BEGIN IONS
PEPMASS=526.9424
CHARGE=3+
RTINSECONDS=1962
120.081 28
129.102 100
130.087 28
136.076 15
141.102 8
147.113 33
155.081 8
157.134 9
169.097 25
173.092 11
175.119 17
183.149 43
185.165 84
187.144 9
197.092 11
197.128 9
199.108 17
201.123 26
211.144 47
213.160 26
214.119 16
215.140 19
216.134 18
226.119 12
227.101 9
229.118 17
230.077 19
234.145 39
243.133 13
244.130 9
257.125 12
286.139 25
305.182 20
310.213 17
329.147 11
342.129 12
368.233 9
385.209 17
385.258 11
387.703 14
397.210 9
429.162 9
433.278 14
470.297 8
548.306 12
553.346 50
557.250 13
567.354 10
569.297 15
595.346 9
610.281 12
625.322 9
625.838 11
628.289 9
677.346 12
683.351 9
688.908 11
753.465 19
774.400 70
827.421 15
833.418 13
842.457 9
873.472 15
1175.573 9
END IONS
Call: VNDIFERVATEASK
Assignment confidence: 0.90
Calculated mass: 1577.8049 Da | Error: +0.3 ppm | Bonds covered: 6 of 13 | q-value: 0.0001 | Cleavage: one end was not made by the enzyme | Order taken from the database: V1-N2, F5-E11
Identified fragments:
147.113,y1 +K
234.145,y2 +S
305.182,y3 +A
569.297,y10²⁺
625.838,y11²⁺ +I
683.351,y12²⁺ +D
214.119,b2 +VN
329.147,b3 +D
129.102,y1-H2O
130.087,y1-NH3
216.134,y2-H2O
197.092,b2-NH3
120.081,imm F

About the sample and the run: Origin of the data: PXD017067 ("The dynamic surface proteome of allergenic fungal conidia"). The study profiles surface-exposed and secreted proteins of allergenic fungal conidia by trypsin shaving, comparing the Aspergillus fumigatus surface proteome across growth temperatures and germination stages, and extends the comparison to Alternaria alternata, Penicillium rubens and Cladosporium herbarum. Experimental condition: organism: Alternaria alternata; material: resting conidia. Protease: trypsin. Instrument: Q Exactive.